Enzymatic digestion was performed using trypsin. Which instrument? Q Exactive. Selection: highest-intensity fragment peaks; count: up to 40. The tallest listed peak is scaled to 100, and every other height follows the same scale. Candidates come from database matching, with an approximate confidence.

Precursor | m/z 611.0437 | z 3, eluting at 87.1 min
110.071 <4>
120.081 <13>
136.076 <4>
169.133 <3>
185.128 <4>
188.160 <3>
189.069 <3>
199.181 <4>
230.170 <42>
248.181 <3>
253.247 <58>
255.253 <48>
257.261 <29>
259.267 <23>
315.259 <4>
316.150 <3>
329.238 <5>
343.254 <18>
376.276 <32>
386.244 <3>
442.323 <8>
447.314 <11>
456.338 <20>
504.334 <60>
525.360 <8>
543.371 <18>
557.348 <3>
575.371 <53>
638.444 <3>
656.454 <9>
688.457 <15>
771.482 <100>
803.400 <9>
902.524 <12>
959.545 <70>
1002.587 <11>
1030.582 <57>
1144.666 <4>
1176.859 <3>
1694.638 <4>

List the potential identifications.
(tmt)-LISLDMGALIAGAK(tmt)
Conf.: 99%
Runners-up: none close

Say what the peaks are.
376.276 -> y1, 447.314 -> y2, 504.334 -> y3, 575.371 -> y4, 688.457 -> y5, 343.254 -> b1, 456.338 -> b2, 543.371 -> b3, 656.454 -> b4, 771.482 -> b5, 902.524 -> b6, 959.545 -> b7, 1030.582 -> b8, 525.360 -> b3-H2O, 638.444 -> b4-H2O, 315.259 -> a1, 1002.587 -> a8, 185.128 -> internal-AL, 189.069 -> internal-MG, 316.150 -> internal-SLD, 230.170 -> cleaved tag

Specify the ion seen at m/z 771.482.
m/z 771.482 corresponds to b5, i.e. the first 5 residues (LISLD), charge 1+.

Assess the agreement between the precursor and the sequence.
Calc. m/z 611.0424, error +2.1 ppm.

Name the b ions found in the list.
b1, b2, b3, b4, b5, b6, b7 and b8.